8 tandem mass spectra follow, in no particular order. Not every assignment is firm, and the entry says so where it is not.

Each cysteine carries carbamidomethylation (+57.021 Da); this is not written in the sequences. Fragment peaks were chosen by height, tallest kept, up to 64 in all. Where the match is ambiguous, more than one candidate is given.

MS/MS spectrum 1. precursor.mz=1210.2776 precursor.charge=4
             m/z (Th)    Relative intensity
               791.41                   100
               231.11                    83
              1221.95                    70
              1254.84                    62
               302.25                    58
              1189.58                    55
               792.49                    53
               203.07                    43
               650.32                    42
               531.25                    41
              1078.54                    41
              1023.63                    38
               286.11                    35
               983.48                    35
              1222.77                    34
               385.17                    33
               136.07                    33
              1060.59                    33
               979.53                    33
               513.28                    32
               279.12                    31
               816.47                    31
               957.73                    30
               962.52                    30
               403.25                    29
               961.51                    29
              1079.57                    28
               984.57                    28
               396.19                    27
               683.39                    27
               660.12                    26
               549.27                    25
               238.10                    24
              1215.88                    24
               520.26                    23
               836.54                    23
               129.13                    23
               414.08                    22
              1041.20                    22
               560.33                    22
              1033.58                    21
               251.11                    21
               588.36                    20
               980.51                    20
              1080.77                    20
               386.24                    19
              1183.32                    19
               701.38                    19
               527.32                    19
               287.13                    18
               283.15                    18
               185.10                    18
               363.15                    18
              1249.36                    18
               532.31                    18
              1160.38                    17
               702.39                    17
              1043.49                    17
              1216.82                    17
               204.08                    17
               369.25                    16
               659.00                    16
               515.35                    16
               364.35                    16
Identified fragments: no ion series assigned
Proposed sequence: no reliable match
Observed mass: 4837.081 Da

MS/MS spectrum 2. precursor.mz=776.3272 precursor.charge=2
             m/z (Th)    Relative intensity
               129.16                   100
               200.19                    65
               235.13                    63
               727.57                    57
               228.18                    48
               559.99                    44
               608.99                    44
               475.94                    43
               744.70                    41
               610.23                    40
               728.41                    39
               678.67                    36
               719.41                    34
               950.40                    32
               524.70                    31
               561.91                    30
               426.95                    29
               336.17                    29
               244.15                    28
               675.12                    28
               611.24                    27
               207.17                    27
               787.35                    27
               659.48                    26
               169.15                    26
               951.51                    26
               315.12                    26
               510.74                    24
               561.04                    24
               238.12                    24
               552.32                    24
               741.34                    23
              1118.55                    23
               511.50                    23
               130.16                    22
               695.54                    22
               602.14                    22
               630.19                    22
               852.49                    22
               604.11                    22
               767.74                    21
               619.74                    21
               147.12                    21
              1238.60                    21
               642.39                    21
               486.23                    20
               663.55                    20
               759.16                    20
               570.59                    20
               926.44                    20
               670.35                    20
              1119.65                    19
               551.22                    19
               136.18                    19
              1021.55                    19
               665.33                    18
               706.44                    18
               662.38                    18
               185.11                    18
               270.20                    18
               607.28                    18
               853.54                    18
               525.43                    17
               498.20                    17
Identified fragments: 129.16 y1-H2O, 147.12 y1, 207.17 a2, 235.13 b2, 336.17 b3, 475.94 y9-H3PO4 2+ or y8 2+, 486.23 b5-H2O, 498.20 y4, 524.70 y9 2+, 559.99 y11-H3PO4 2+ or y10 2+, 608.99 y11 2+, 659.48 y12 2+, 665.33 y5, 670.35 b7-H2O, 727.57 p-H3PO4 2+, 741.34 b8-H2O, 950.40 y9-H3PO4, 1021.55 y10-H3PO4, 1118.55 y11-H3PO4
Proposed sequence: YATPAPSAKS(ph)S(ph)PSK
Assignment confidence: tentative
Also possible: YATPAPSAKS(ph)SPS(ph)K (doubtful); YATPAPSAKSS(ph)PS(ph)K (doubtful); YATPAPS(ph)AKSS(ph)PSK (doubtful)
Observed mass: 1550.640 Da

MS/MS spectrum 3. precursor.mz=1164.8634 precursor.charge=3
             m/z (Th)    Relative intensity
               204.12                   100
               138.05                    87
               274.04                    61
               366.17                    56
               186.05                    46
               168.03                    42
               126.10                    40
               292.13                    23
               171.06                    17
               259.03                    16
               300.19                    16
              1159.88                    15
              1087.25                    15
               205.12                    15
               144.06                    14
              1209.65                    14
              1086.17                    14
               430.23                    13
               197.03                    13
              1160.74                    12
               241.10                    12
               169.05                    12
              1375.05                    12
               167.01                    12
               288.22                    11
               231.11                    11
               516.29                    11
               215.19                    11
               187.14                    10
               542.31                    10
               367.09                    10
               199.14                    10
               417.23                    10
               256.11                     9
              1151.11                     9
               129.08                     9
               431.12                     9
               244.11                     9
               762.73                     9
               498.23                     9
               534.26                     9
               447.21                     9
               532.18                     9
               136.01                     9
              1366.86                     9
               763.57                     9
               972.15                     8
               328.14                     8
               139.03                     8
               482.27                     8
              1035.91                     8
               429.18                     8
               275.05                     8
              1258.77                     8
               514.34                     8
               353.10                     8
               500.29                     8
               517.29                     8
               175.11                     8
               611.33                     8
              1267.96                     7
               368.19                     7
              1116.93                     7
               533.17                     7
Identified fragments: no ion series assigned
Proposed sequence: unassigned
Observed mass: 3491.568 Da

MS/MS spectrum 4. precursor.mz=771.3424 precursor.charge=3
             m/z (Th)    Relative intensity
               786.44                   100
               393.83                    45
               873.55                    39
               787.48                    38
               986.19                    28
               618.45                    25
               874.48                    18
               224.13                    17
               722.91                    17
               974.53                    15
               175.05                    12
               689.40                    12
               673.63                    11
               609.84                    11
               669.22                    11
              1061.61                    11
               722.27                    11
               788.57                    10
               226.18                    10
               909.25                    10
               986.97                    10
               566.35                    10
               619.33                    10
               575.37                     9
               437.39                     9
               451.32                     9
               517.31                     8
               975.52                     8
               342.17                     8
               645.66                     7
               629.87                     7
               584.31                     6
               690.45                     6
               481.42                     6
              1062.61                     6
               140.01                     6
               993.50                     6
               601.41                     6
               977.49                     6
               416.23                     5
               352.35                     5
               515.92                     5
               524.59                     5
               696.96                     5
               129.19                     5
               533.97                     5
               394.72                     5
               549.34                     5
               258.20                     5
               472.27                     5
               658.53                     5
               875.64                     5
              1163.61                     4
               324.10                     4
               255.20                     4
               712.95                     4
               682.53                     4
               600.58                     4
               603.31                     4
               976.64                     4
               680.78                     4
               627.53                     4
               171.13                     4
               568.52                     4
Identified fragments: 175.05 b2 or y1, 324.10 b3-H2O, 342.17 b3, 393.83 y7 2+, 416.23 y3, 437.39 y8 2+, 517.31 y4, 601.41 y5-NH3, 618.45 y5, 619.33 y5 isotope, 689.40 y6, 690.45 y6 isotope, 786.44 y7, 787.48 y7 isotope, 873.55 y8 or y18 2+, 909.25 y19 2+, 974.53 y9, 975.52 y9 isotope, 986.19 y21 2+, 1061.61 y10, 1062.61 y10 isotope
Proposed sequence: SSS(ph)PGAGGGHSTSTSTSPATTLQR
Assignment confidence: tentative
Also possible: S(ph)SSPGAGGGHSTSTSTSPATTLQR (doubtful); SS(ph)SPGAGGGHSTSTSTSPATTLQR (doubtful)
Observed mass: 2311.005 Da

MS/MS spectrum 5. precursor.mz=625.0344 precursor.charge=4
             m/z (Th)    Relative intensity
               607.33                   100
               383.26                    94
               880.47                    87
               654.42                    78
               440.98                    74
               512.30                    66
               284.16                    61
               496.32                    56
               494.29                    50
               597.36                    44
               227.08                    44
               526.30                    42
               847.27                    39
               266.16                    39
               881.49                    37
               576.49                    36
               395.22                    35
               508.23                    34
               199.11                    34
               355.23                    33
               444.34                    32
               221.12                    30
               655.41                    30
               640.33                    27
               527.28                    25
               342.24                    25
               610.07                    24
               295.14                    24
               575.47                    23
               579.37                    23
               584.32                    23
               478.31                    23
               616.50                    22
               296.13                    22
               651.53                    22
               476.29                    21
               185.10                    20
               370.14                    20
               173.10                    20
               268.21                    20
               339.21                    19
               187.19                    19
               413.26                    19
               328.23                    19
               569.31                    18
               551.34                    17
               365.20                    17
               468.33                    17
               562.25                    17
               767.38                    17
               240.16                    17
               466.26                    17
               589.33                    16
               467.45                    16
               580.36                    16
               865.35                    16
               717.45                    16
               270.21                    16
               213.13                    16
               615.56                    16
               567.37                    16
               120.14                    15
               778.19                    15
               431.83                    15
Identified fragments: no ion series assigned
Proposed sequence: unknown
Observed mass: 2496.108 Da

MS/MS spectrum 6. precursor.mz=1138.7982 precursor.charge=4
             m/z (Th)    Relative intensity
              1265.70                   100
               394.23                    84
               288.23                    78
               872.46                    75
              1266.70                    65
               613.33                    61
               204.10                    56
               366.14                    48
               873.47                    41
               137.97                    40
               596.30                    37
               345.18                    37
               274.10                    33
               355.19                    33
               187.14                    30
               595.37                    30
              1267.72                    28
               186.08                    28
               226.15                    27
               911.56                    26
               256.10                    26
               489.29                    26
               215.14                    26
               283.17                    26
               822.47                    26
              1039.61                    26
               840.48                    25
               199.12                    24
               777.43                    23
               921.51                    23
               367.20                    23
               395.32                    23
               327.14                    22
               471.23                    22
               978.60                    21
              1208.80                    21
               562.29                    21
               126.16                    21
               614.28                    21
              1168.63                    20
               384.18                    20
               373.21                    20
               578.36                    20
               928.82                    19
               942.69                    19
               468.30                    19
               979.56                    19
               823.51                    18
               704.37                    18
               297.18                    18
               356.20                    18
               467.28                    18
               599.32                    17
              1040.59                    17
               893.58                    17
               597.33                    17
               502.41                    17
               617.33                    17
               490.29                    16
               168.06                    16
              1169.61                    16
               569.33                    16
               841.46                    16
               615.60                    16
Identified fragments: no ion series assigned
Proposed sequence: unassigned
Observed mass: 4551.164 Da

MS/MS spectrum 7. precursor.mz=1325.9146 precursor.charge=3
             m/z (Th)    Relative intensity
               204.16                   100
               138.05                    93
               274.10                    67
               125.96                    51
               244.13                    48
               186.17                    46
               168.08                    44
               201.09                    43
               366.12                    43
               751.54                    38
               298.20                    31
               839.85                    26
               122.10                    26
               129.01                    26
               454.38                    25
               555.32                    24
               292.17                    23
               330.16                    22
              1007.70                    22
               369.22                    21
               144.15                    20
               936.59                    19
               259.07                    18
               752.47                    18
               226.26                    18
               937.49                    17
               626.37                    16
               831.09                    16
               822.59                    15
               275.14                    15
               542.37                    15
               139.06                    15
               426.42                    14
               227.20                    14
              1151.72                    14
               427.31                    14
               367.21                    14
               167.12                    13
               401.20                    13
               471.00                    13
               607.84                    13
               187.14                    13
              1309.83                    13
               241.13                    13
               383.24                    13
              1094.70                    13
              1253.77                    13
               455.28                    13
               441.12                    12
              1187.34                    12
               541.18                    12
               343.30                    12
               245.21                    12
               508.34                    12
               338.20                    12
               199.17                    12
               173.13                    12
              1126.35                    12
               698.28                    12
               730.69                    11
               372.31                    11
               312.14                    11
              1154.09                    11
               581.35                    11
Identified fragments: no ion series assigned
Proposed sequence: no confident match
Observed mass: 3974.722 Da

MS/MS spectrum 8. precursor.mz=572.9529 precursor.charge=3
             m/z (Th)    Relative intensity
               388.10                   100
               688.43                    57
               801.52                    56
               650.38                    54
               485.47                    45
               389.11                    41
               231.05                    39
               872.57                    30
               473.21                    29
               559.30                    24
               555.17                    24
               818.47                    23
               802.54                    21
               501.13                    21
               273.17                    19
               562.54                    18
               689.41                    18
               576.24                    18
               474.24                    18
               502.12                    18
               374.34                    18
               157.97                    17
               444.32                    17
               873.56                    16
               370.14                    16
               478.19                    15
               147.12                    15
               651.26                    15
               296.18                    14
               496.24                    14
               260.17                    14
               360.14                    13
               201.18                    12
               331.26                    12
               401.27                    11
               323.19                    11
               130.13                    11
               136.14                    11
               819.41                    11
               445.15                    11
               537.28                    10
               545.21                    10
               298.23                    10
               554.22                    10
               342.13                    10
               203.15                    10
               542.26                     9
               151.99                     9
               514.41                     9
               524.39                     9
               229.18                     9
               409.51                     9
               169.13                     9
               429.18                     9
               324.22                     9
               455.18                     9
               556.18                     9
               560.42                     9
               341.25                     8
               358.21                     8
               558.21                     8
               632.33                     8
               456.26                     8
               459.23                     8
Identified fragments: 130.13 y1-NH3, 147.12 y1, 260.17 y2, 296.18 b3-H3PO4, 331.26 y3, 374.34 b8-H3PO4 2+, 444.32 y4, 485.47 y9 2+, 496.24 b5-H3PO4, 559.30 y5, 560.42 y5 isotope, 562.54 y11 2+, 576.24 b5-H2O, 650.38 b7-H3PO4, 651.26 b7-H3PO4 isotope, 688.43 y6, 689.41 y6 isotope, 801.52 y7, 802.54 y7 isotope, 818.47 b9-H3PO4, 819.41 b9-H3PO4 isotope, 872.57 y8, 873.56 y8 isotope
Proposed sequence: S(ph)PESLPGPALEDIAIK
Assignment confidence: fairly confident
Also possible: none found
PTMs: phosphorylation on S1; Bond coverage: 10 of 15; Observed mass: 1715.837 Da

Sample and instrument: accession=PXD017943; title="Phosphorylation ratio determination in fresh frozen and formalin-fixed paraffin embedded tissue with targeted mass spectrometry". Species of origin: Homo sapiens. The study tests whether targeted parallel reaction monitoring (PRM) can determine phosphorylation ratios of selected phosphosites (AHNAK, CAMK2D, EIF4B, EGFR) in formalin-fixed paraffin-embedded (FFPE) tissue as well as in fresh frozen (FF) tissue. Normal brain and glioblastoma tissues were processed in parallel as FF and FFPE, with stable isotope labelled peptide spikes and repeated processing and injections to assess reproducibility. The instrument in this experiment was Orbitrap Fusion Lumos. Fragments were measured at unit resolution, so match them within 0.5 m/z.